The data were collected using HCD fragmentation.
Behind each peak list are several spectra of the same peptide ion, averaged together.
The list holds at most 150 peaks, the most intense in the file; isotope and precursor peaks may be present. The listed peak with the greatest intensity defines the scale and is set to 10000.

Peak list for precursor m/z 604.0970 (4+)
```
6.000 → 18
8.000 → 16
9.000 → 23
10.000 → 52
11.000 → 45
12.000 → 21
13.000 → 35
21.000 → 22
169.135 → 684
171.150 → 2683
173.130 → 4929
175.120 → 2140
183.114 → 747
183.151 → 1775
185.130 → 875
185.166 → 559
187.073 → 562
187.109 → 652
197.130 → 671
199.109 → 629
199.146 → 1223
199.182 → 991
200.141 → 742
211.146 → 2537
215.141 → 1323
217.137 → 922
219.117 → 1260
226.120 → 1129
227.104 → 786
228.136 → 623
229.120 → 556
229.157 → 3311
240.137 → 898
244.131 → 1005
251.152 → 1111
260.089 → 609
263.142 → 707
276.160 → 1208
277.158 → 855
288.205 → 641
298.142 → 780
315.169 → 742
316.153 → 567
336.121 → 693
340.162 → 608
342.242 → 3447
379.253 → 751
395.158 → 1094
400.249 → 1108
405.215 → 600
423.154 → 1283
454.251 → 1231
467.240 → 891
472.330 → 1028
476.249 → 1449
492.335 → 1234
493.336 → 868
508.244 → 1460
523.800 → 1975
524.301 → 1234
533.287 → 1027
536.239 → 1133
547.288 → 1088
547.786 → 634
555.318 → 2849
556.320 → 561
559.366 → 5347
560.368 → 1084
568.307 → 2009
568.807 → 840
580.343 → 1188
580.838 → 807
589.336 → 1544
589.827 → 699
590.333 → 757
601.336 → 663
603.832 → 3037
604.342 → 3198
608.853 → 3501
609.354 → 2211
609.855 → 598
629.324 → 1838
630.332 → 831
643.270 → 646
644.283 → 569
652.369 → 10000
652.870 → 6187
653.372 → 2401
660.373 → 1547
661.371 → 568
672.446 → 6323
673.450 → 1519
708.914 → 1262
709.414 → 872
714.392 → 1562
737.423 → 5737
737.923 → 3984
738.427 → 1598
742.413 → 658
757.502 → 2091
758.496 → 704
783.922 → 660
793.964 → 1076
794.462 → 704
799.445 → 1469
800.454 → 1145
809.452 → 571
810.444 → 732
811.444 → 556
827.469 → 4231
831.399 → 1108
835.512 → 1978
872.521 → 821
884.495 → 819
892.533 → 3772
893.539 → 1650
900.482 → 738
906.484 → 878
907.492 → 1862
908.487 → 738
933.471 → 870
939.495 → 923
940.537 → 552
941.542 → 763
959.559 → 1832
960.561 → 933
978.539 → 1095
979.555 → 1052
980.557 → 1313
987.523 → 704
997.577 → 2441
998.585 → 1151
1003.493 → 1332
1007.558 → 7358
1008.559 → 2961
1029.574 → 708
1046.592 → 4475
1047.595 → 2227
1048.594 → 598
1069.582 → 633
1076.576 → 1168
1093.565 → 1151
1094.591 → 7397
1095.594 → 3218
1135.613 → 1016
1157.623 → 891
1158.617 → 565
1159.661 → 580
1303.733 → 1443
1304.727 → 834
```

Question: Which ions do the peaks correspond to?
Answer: 276.160 = y2 +EK, 757.502 = y6, 379.253 = y6 2+, 872.521 = y7 +D, 959.559 = y8 +S, 1046.592 = y9 +S, 523.800 = y9 2+, 580.343 = y10 2+ +L, 608.853 = y11 2+ +G, 1303.733 = y12 +S, 652.369 = y12 2+, 708.914 = y13 2+ +I, 737.423 = y14 2+ +G, 793.964 = y15 2+ +L, 199.146 = b2 +VV, 827.469 = b8, 997.577 = b10 +LG, 941.542 = y8-H2O, 1029.574 = y9-NH3, 978.539 = y19-NH3 2+, 277.158 = b5-NH3 2+, 809.452 = b8-H2O, 810.444 = b8-NH3, 980.557 = b10-NH3, 171.150 = a2, 298.142 = int SDL-H2O, 315.169 = int GISG, 316.153 = int SDL, 524.301 = y9 2+ M+1, 580.838 = y10 2+ M+1, 609.354 = y11 2+ M+1, 609.855 = y11 2+ M+2, 652.870 = y12 2+ M+1, 653.372 = y12 2+ M+2, 709.414 = y13 2+ M+1, 737.923 = y14 2+ M+1, 738.427 = y14 2+ M+2, 758.496 = y6 M+1, 794.462 = y15 2+ M+1, 811.444 = b8-NH3 M+1, 960.561 = y8 M+1, 998.585 = b10 M+1, 1047.595 = y9 M+1, 1048.594 = y9 M+2, 1304.727 = y12 M+1

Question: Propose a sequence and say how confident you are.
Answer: VVNKESGLLGISGLSSDLRVLEK
Assignment confidence: firm
Close rivals: -

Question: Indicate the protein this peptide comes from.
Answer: Propionate kinase (tdcD, P11868), residues 262 to 284.